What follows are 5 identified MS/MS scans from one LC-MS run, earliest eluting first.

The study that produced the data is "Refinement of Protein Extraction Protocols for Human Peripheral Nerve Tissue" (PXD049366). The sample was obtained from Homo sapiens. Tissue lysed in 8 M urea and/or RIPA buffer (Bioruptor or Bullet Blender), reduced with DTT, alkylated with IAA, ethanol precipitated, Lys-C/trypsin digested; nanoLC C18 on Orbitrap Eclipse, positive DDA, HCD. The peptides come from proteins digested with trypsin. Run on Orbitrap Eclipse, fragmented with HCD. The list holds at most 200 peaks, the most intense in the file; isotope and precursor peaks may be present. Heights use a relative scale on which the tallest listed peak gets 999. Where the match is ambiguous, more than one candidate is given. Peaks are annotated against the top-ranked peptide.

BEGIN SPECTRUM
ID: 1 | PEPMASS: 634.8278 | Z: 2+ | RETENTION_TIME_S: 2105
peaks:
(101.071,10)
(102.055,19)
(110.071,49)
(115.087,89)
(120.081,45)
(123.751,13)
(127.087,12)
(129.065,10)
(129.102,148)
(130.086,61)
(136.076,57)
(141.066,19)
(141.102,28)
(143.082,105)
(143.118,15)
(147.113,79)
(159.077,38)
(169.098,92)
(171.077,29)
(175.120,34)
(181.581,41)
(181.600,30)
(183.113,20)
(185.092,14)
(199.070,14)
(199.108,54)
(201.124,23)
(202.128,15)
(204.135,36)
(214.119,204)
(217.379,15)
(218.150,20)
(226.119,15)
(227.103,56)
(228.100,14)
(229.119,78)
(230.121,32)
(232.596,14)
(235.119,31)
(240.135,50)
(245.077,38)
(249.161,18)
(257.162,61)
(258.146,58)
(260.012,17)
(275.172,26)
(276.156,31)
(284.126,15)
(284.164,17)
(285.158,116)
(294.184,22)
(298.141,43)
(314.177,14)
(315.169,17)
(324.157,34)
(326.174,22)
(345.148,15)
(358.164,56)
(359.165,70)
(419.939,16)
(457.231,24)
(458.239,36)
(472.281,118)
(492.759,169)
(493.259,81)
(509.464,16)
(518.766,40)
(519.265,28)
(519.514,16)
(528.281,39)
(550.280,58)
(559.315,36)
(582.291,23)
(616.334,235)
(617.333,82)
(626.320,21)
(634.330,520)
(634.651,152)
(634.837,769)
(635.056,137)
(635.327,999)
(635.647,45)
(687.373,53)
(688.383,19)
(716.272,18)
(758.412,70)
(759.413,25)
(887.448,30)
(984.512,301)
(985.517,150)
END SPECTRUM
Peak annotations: 147.113 y1; 276.156 y2; 472.281 y4; 559.315 y5; 687.373 y7; 758.412 y8; 887.448 y9; 984.512 y10; 492.759 y10++; 528.281 y11++; 143.082 b2; 214.119 b3; 285.158 b4; 582.291 b7; 129.102 y1-H2O; 130.086 y1-NH3; 258.146 y2-H2O; 115.087 a2; 257.162 a4; 626.320 p-NH3++; 634.837 p++; 101.071 internal AG-CO; 129.065 internal AG; 141.066 internal AS-H2O; 141.102 internal AP-CO; 159.077 internal AS; 169.098 internal AP; 185.092 internal SP; 199.108 internal PE-CO; 201.124 internal VE-CO; 227.103 internal PE; 229.119 internal VE; 240.135 internal AAP; 284.164 internal SPV; 298.141 internal APE; 326.174 internal PVE; 102.055 immonium E; 493.259 y10++ iso1; 688.383 y7 iso1; 759.413 y8 iso1; 985.517 y10 iso1
Candidate sequences:
1. AAAAPEAGASPVEK, probability 99%
Modified residues: none
Theoretical neutral mass: 1267.6408 Da
Share of listed intensity explained: 51%

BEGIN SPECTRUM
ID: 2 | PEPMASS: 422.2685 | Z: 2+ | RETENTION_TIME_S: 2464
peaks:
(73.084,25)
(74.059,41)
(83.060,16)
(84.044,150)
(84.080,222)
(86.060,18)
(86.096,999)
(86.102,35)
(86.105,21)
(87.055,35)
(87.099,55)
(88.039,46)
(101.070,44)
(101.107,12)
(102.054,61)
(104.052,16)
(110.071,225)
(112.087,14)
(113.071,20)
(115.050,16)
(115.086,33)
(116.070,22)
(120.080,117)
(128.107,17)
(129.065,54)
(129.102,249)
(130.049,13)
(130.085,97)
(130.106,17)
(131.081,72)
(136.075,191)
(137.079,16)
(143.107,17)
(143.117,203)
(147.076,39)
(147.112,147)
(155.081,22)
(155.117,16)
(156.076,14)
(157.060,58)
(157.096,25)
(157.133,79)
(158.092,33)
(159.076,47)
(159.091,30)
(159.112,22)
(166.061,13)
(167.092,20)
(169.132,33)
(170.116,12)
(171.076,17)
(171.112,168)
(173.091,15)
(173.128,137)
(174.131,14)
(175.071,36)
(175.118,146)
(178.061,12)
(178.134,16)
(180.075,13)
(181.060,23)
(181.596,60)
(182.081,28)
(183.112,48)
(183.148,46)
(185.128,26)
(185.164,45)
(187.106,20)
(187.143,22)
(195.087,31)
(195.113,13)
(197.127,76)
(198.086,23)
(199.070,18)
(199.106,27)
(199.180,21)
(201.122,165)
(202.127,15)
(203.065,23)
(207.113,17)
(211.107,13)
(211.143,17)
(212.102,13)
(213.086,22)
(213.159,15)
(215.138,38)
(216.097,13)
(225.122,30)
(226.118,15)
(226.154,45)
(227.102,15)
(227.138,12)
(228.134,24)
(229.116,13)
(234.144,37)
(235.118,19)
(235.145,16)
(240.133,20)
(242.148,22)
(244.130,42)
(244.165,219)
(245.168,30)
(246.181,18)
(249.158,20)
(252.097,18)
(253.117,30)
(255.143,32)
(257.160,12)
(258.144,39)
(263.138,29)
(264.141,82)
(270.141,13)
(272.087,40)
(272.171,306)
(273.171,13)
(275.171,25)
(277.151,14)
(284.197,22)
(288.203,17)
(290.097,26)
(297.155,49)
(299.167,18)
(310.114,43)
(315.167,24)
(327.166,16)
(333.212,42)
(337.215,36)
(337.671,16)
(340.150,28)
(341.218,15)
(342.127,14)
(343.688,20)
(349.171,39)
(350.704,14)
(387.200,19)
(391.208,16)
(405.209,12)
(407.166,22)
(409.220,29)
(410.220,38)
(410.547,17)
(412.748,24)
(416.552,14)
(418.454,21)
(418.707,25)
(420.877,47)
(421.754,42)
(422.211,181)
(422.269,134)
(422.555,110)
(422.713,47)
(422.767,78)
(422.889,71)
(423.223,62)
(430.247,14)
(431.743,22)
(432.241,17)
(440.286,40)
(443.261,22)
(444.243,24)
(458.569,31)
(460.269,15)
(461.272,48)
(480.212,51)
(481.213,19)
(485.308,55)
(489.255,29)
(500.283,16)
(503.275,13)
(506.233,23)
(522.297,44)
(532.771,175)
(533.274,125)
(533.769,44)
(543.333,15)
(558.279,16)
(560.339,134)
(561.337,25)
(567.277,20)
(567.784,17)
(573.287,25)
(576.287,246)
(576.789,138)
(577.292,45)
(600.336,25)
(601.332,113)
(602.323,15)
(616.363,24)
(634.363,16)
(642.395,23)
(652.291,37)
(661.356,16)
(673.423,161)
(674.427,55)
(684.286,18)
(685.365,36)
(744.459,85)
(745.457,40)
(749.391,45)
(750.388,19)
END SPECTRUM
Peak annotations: 147.112 y1; 246.181 y2; 333.212 y3; 461.272 y4; 560.339 y5; 673.423 y6; 337.215 y6++; 744.459 y7; 171.112 b2; 284.197 b3; 129.102 y1-H2O; 130.085 y1-NH3; 443.261 y4-H2O; 444.243 y4-NH3; 143.117 a2; 422.269 p++; 297.155 internal VQS-H2O; 315.167 internal VQS; 341.218 internal IVQ; 84.044 immonium Q-NH3; 84.080 immonium K-NH3; 86.096 immonium L/I; 101.070 immonium Q; 101.107 immonium K; 130.106 y1-H2O iso1; 422.767 p++ iso1; 561.337 y5 iso1; 674.427 y6 iso1; 745.457 y7 iso1
Candidate sequences:
1. VAIVQSVK, probability 99%
Modified residues: none
Theoretical neutral mass: 842.5226 Da
Share of listed intensity explained: 33%

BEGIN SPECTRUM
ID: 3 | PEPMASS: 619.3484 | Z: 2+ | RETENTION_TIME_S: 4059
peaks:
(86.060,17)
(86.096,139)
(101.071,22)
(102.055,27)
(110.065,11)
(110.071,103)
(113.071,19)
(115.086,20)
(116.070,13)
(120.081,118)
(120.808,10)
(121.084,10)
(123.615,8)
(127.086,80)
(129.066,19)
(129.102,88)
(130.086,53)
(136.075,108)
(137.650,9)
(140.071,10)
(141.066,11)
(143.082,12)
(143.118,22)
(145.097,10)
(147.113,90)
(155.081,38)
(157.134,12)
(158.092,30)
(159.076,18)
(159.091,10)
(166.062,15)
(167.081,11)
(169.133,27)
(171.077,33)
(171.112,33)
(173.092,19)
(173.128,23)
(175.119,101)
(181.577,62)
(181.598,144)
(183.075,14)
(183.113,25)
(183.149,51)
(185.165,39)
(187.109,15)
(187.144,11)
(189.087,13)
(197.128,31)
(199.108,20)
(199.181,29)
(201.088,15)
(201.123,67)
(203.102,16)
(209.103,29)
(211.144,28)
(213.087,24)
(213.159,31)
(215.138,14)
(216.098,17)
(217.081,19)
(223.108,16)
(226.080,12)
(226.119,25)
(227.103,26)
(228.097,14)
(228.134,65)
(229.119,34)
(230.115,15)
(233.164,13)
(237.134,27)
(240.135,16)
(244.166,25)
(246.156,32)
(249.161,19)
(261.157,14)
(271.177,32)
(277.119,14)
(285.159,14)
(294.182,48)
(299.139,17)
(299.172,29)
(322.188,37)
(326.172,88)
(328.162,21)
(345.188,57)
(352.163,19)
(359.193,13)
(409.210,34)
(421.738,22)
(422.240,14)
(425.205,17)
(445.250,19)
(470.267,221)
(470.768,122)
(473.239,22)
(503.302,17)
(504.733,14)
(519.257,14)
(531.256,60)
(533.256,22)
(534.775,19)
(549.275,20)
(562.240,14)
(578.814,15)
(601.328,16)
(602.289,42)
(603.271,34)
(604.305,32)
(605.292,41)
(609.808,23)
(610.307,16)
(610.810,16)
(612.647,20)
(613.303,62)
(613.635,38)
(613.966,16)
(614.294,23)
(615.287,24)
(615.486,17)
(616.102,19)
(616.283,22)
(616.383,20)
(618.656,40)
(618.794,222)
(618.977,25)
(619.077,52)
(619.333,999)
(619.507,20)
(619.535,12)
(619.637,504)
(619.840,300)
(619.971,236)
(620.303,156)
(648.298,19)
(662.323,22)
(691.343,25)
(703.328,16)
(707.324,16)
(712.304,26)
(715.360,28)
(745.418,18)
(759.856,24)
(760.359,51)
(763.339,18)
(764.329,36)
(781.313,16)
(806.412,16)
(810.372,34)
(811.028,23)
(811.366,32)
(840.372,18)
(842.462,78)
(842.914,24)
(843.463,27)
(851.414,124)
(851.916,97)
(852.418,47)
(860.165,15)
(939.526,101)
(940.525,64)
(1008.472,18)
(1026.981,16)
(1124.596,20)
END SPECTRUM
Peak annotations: 175.119 y1; 503.302 y4; 616.383 y5; 745.418 y6; 842.462 y7; 421.738 y7++; 939.526 y8; 470.267 y8++; 1124.596 y11; 171.112 b2; 228.134 b3; 299.172 b4; 158.092 y1-NH3; 604.305 b7-H2O; 143.118 a2; 271.177 a4; 226.119 internal GAP; 86.096 immonium L/I; 101.071 immonium Q; 102.055 immonium E; 422.240 y7++ iso1; 470.768 y8++ iso1; 843.463 y7 iso1; 940.525 y8 iso1
Candidate sequences:
1. IGGAPPEILQSR, probability 99%
Modified residues: none
Theoretical neutral mass: 1236.6826 Da
Share of listed intensity explained: 17%

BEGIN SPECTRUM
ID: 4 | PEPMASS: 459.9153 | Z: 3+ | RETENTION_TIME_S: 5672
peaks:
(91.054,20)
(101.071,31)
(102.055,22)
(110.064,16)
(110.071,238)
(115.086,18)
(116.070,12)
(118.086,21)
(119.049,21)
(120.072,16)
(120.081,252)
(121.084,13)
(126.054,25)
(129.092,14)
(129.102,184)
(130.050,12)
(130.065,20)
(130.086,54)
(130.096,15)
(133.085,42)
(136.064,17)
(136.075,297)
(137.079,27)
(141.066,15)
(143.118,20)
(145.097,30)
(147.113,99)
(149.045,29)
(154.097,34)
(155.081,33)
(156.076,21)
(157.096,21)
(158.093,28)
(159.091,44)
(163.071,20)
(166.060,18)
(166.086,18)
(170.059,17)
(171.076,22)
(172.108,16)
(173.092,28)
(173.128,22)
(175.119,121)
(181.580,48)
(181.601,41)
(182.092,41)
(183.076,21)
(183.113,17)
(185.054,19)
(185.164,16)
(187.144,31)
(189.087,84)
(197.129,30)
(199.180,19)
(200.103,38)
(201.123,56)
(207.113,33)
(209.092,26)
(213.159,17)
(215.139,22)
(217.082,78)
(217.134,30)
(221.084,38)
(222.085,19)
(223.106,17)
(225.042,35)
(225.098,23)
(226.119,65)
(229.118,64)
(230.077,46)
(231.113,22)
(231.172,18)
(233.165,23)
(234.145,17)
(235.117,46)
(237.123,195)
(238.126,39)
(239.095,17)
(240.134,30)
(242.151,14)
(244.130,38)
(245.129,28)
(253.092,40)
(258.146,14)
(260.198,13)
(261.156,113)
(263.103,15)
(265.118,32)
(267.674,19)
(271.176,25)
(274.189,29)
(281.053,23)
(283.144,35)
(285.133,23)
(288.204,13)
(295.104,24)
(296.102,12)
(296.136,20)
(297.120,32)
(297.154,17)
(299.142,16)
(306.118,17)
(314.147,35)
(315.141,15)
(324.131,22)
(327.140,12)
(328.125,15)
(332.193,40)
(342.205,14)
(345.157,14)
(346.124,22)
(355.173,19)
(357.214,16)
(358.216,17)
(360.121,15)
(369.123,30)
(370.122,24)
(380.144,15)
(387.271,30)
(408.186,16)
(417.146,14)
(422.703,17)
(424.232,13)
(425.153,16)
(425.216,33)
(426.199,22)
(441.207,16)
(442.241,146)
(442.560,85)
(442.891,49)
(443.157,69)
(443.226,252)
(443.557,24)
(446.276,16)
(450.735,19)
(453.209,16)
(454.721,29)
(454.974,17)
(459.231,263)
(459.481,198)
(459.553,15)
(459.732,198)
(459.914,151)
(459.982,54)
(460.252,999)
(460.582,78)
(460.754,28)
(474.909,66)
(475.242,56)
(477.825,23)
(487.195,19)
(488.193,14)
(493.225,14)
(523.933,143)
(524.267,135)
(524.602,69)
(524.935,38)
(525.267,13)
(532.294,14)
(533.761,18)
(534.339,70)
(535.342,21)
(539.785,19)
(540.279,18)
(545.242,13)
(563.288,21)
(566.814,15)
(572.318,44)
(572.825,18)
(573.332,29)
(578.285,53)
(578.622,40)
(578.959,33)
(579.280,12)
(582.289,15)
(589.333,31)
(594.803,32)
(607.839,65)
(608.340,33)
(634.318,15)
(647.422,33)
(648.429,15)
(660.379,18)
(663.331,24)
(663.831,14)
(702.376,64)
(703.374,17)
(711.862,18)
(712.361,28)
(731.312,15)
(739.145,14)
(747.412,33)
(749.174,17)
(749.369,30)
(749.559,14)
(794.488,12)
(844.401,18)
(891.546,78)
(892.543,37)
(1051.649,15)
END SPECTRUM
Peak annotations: 175.119 y1; 274.189 y2; 387.271 y3; 534.339 y4; 267.674 y4++; 647.422 y5; 794.488 y6; 891.546 y7; 446.276 y7++; 572.318 y9++; 607.839 y10++; 487.195 b4; 731.312 b6; 844.401 b7; 422.703 b7++; 158.093 y1-NH3; 207.113 a2; 459.914 p+++; 324.131 internal ADH; 358.216 internal PFI; 110.071 immonium H; 120.081 immonium F; 136.075 immonium Y; 121.084 immonium F iso1; 137.079 immonium Y iso1; 535.342 y4 iso1; 572.825 y9++ iso1; 608.340 y10++ iso1; 648.429 y5 iso1; 892.543 y7 iso1
Candidate sequences:
1. YADHPFIFLVR, probability 98%
Modified residues: none
Theoretical neutral mass: 1376.7241 Da
Share of listed intensity explained: 20%

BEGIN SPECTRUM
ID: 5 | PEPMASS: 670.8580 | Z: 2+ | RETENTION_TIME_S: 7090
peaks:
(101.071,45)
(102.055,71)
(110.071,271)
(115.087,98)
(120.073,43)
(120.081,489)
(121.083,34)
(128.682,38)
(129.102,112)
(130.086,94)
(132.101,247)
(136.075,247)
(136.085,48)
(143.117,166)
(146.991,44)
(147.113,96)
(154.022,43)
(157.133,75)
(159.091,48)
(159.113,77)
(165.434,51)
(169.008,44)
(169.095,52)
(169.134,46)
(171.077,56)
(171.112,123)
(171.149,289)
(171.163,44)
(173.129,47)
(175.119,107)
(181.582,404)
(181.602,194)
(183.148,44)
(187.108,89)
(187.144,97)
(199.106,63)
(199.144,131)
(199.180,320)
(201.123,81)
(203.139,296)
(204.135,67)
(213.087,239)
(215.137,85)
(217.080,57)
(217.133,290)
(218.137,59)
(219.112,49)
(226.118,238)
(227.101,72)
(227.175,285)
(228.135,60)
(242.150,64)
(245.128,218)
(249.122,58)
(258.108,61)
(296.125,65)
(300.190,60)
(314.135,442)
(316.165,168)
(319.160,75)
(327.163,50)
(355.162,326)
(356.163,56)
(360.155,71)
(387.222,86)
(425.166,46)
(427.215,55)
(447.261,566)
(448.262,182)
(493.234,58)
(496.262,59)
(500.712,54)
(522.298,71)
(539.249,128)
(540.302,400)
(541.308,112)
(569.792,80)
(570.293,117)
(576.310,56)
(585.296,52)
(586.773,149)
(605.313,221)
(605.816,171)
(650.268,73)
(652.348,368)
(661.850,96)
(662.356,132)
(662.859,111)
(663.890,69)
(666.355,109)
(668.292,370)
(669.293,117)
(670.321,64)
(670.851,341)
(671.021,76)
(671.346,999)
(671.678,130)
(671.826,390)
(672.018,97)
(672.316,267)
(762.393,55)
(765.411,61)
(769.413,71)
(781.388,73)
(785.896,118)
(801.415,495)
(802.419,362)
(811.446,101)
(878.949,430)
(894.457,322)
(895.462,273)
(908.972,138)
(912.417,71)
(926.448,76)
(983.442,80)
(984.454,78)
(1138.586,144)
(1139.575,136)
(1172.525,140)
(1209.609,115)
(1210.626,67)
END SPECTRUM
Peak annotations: 132.101 y1; 203.139 y2; 447.261 y4; 576.310 y5; 801.415 y7; 227.175 b2; 540.302 b5; 765.411 b7; 894.457 b8; 1138.586 b10; 1209.609 b11; 522.298 b5-H2O; 199.180 a2; 661.850 p-H2O++; 296.125 internal PDT-H2O; 314.135 internal PDT; 316.165 internal PFA; 355.162 internal PQE; 539.249 internal PDTPQ; 668.292 internal PDTPQE; 670.321 internal PQEPFA; 101.071 immonium Q; 102.055 immonium E; 120.081 immonium F; 121.083 immonium F iso1; 356.163 internal PQE iso1; 448.262 y4 iso1; 541.308 b5 iso1; 662.356 p-H2O++ iso1; 662.859 p-H2O++ iso2; 669.293 internal PDTPQE iso1; 802.419 y7 iso1; 895.462 b8 iso1
Candidate sequences:
1. ILPDTPQEPFAL, probability 99%
Modified residues: none
Theoretical neutral mass: 1339.7024 Da
Share of listed intensity explained: 39%